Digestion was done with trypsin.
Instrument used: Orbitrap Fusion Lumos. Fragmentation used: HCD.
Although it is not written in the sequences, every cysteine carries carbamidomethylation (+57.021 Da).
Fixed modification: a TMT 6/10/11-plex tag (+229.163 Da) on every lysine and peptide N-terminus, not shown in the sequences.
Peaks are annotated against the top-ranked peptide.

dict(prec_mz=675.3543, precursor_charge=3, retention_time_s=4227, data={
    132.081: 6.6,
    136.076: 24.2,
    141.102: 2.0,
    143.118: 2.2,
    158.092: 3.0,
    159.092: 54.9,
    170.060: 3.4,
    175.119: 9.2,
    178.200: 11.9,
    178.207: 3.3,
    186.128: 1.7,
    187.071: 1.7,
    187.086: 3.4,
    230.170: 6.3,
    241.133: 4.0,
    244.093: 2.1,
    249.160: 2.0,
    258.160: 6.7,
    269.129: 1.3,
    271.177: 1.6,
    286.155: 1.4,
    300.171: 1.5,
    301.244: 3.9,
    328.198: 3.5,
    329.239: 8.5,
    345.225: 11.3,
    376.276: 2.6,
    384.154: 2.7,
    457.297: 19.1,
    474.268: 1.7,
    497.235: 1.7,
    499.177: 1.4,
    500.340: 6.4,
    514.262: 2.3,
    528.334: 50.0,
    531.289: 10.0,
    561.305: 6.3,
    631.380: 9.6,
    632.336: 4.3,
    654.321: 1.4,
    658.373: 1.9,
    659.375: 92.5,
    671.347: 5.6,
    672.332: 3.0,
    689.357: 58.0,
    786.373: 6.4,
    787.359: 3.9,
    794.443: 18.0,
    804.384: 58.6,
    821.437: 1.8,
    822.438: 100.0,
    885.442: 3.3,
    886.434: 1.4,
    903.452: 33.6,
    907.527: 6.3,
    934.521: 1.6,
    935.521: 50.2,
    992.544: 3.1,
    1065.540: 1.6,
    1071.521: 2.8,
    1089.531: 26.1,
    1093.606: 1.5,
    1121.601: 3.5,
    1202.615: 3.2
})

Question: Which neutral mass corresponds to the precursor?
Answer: From (m/z − 1.00728) × 3 we get 2023.041 Da.

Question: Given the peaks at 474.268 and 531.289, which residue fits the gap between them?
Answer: Gap of 57.021 observed, consistent with residue mass 57.021 for glycine (G).

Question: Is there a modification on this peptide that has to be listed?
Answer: No, none.

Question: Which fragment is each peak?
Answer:
ion	m/z
y1+ +R	175.119
y3+ +GL	345.225
y4+ +E	474.268
y5+ +G	531.289
y6+ +T	632.336
y7+ +G	689.357
y8+ +D	804.384
y9+ +V	903.452
y10+ +W	1089.531
y11+ +I	1202.615
b1+ +V	329.239
b2+ +Q	457.297
b3+ +A	528.334
b4+ +M	659.375
b5+ +Y	822.438
b6+ +I	935.521
b7+ +W	1121.601
y1-NH3+	158.092
y2-NH3+	271.177
y3-NH3+	328.198
y5-NH3+	514.262
y7-H2O+	671.347
y7-NH3+	672.332
y8-H2O+	786.373
y8-NH3+	787.359
y9-H2O+	885.442
y9-NH3+	886.434
y10-H2O+	1071.521
a1+	301.244
a3+	500.340
a4+	631.380
a5+	794.443
a6+	907.527
a7+	1093.606
internal GE	187.071
internal GEG	244.093
internal WV-CO	258.160
internal WV	286.155
internal IW	300.171
imm(Y)	136.076
imm(W)	159.092
cleaved tag	230.170

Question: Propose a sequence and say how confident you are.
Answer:
#1 VQAMYIWVDGTGEGLR: 99%

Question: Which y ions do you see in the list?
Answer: y1, y3, y4, y5, y6, y7, y8, y9, y10 and y11.

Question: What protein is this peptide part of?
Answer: Glutamine synthetase (Glul, P15105), residues 26 to 41.

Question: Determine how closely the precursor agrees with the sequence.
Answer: Calculation gives m/z 675.3539, hence an error of +0.5 ppm.

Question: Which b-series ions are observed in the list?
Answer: b1, b2, b3, b4, b5, b6 and b7.